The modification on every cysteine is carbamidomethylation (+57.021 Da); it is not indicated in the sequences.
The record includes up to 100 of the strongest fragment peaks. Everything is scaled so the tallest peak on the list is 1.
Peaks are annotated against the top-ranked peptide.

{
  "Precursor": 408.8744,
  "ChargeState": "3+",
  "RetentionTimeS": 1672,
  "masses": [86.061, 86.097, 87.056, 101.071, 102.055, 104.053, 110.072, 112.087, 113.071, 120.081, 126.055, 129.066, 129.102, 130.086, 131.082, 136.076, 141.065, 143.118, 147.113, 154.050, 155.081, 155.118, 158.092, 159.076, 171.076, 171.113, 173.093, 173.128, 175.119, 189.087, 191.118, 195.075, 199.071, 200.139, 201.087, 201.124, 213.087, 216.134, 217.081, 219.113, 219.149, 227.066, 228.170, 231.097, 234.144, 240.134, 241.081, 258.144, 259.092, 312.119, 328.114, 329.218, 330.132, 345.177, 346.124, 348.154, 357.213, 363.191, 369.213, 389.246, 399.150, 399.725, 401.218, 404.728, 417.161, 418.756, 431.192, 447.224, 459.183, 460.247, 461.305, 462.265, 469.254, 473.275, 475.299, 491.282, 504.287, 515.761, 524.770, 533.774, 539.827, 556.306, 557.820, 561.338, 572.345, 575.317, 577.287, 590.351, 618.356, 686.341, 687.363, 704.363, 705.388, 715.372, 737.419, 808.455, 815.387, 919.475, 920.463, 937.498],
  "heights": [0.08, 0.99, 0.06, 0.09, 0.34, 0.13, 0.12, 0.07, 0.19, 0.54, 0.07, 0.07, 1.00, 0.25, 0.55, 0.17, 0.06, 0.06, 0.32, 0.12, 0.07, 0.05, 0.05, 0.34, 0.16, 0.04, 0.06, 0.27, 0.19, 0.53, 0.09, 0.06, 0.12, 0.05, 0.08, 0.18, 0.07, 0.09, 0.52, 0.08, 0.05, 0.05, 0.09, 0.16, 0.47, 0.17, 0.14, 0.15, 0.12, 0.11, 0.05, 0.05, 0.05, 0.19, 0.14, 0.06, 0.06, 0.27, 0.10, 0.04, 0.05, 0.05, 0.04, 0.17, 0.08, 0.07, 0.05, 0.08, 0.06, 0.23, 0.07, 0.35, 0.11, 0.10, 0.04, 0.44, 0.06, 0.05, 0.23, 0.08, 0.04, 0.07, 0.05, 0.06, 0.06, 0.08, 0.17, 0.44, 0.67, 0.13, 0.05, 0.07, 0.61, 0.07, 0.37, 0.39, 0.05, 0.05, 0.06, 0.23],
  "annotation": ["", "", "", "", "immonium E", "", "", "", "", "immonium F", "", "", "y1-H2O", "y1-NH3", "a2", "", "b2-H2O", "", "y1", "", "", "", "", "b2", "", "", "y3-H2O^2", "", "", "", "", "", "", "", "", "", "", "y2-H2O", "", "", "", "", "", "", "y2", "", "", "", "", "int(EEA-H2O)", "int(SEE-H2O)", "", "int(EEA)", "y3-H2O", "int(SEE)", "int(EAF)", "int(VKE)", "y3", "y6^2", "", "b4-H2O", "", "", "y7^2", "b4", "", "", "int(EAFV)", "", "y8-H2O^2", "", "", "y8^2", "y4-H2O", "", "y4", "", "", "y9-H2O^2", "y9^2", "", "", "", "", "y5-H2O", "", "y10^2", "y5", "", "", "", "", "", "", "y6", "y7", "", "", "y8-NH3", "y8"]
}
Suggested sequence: ASEEAFVKESK
Confidence: firm, 99%
PTMs: none; Chemical formula: C53H85N13O20; Error: -1.6 ppm; Share of listed intensity explained: 49%; Backbone bonds with an ion: 10 of 10; Source protein: Clathrin light chain B (CLTB, P09497); Precursor neutral mass: 1223.601 Da

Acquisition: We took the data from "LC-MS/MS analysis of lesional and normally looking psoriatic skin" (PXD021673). organism=Homo sapiens. Recorded for this sample: material: healthy skin; clinical group: healthy volunteer. Protein digestion was performed with trypsin. Acquired on Q Exactive with HCD.